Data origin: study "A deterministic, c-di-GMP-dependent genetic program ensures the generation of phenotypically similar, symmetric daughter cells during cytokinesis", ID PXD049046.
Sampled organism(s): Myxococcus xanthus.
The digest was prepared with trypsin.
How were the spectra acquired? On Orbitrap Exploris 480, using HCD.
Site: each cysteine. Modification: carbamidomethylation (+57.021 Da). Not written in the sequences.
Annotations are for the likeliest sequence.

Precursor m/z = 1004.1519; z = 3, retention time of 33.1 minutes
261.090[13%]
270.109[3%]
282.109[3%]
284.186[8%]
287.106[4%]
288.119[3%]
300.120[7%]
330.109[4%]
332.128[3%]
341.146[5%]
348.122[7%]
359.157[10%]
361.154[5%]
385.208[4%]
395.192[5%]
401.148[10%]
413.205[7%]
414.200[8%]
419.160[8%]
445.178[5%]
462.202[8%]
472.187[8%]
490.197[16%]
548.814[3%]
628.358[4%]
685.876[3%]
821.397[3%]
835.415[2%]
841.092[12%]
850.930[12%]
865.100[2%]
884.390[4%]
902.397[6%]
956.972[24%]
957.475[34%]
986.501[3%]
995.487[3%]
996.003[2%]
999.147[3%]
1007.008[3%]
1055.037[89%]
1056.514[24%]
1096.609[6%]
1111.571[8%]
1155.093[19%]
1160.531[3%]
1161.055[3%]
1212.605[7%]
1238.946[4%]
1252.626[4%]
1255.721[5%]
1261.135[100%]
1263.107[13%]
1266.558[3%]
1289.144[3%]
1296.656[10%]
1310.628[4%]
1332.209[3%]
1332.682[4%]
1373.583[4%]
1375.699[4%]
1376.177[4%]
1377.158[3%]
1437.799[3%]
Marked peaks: 261.090 [b2+], 270.109 [ESA-H2O internal], 282.109 [PDS-H2O internal], 288.119 [ESA internal], 300.120 [PDS internal], 330.109 [b3-H2O+], 348.122 [b3+], 359.157 [ESAA internal], 401.148 [b4-H2O+], 413.205 [PDSL internal], 419.160 [b4+], 462.202 [a5+], 472.187 [b5-H2O+], 490.197 [b5+], 628.358 [y11++], 685.876 [y12++], 850.930 [y16++], 884.390 [b9-H2O+], 902.397 [b9+], 956.972 [y18++], 957.475 [y18++ isotope], 1055.037 [y20++], 1111.571 [y21++], 1155.093 [y22++], 1212.605 [y23++], 1252.626 [y24-NH3++], 1255.721 [y11+], 1261.135 [y24++], 1296.656 [y25++], 1310.628 [b26-NH3++], 1375.699 [y27++]
Ranked matches:
1) MESAAPDSLPVPDASGDDLRAVEELAQAR (0.90)
Molecular formula: C125H204N36O48S; Calculated monoisotopic mass: 3009.4349 Da; Error: -0.4 ppm; Share of listed intensity explained: 73%; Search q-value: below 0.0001; Order not fixed by the main ion series: M1-E2, P10-V11, P12-D13, A14-D17, L19-R29